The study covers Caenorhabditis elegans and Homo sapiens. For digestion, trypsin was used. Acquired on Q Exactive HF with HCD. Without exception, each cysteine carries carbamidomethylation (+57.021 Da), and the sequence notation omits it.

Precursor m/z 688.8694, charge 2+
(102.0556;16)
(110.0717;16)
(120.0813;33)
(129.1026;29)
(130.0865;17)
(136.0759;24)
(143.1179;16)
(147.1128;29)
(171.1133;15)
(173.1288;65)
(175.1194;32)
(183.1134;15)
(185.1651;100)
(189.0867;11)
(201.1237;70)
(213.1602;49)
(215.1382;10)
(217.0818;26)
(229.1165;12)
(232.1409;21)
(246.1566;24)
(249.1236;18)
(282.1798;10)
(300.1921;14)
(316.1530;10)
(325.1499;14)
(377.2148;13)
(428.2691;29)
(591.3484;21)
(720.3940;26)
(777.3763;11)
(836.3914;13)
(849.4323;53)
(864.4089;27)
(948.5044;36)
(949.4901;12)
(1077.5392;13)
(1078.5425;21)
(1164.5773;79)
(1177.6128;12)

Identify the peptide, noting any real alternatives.
1. VLSEVEETITTR (99%)

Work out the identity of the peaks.
y(1) (175.1194) | y(3) (377.2148) | y(5) (591.3484) | y(6) (720.3940) | y(7) (849.4323) | y(8) (948.5044) | y(9) (1077.5392) | y(10) (1164.5773) | b(2) (213.1602) | b(3) (300.1921) | b(3)-H2O (282.1798) | a(2) (185.1651) | internal LS-CO (173.1288) | internal LS-H2O (183.1134) | internal SE-CO (189.0867) | internal LS (201.1237) | internal TI (215.1382) | internal SE (217.0818) | internal EV (229.1165) | internal SEV (316.1530) | immonium E (102.0556)

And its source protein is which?
U6 snRNA-associated Sm-like protein LSm3 (lsm-3, Q9U1W8, Caenorhabditis elegans), residues 53 to 64.

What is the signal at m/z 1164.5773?
The peak at m/z 1164.5773 is the ion y(10), which here means the last 10 residues (SEVEETITTR), charge 1+.